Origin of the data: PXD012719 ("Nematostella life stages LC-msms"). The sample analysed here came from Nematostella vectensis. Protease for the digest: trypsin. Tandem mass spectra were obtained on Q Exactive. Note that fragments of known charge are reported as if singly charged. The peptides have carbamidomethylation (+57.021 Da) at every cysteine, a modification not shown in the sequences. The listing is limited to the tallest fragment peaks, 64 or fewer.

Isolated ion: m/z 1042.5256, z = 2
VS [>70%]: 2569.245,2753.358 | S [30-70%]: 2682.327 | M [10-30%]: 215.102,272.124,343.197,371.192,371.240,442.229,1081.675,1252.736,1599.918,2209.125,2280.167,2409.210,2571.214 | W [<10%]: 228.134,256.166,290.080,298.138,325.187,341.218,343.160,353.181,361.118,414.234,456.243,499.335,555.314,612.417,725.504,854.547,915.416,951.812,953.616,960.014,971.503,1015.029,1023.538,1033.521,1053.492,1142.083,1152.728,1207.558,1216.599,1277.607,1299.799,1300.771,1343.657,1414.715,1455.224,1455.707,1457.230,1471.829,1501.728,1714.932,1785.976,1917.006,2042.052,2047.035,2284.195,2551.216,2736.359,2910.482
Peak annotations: 1343.657 [y11+] | 343.197 [b3+ +ITQ] | 414.234 [b4+ +A] | 325.187 [b3-H2O+] | 1033.521 [parent-H2O++]
Top candidate: ITQAIVDM(ox)MVTYSAQIQR
Conf.: 0.30
Alternatives: ITQAIVDMM(ox)VTYSAQIQR (confidence 0.30)
Localization is not certain.
Measured neutral mass: 2083.037 Da